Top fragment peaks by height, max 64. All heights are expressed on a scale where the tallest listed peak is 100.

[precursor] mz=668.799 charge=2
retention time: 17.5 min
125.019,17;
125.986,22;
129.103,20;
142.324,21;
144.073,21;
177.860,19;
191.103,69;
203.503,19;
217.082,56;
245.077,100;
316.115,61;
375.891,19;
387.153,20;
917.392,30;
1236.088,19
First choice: DEAAEKSDATQTA (prob. 90%)
Calculated mass: 1335.5790 Da
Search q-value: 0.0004
Species: Trichoplusia ni
Precursor neutral mass: 1335.583 Da
Annotated peaks: 191.10 [y2]; 217.08 [a2]; 245.08 [b2]; 316.12 [b3]; 387.15 [b4]; 917.39 [b9]

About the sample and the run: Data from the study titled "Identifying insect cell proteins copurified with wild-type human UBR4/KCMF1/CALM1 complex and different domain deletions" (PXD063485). Taxon: Trichoplusia ni. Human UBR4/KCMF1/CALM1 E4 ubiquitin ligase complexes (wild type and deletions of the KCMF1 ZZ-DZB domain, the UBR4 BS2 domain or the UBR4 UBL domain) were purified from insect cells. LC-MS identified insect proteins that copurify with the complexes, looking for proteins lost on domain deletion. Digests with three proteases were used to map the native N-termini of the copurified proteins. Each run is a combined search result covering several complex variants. Sample details: strain: High Five cells; material: purified recombinant human UBR4/KCMF1/CALM1 complex with copurified insect proteins; extract: HisTrap affinity and size-exclusion purification. Proteins were proteolysed with Asp-N. Acquired on Orbitrap Exploris 480 with HCD.